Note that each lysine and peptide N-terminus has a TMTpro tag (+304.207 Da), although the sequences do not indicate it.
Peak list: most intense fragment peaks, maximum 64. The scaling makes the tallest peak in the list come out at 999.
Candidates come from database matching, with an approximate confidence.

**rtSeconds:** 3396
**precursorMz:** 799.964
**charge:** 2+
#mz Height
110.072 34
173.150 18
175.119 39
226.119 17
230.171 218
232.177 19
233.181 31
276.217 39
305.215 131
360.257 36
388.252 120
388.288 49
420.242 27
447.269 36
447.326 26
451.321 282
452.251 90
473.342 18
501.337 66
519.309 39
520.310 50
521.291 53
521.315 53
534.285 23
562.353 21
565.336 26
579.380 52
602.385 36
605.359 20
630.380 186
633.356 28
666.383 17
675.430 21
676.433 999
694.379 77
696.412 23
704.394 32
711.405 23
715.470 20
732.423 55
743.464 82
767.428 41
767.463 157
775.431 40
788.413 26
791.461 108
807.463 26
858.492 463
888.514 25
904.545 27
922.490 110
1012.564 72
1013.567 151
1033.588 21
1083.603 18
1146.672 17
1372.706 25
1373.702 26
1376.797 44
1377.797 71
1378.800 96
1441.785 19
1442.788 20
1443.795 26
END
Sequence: DNVAALMEK
Assignment confidence: fairly confident
Modified residues: only the fixed ones; Formula: C57[13C]14H121N13[15N]4O21S; Matched intensity: 16%; Taxon: Mus musculus; Stretches of unproven order: M7-E8
Peak annotations: intact tag = 305.22 | b(1) = 420.24 | y(1) = 451.32 | b(2) = 534.29 | y(2)-H2O = 562.35 | a(3) = 605.36 | b(3) = 633.36 | y(3)-NH3 = 694.38 | b(4) = 704.39 | y(3) = 711.41 | b(5) = 775.43 | y(4)-NH3 = 807.46 | b(6) = 888.51
Likely also present: M[Oxidation]LEIDPQK (2+), giving b(2) = 565.34 | y(2) = 579.38 | y(3) = 676.43 | y(4) = 791.46 | y(5) = 904.55 | b(5) = 922.49 | y(6) = 1033.59 | y(7) = 1146.67

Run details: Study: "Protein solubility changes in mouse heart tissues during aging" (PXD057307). Sample source (organism): Mus musculus. Sample conditions: material: heart tissue; fraction: 40. Proteins were cut into peptides with trypsin. MS instrument: Q Exactive HF | fragmentation: HCD.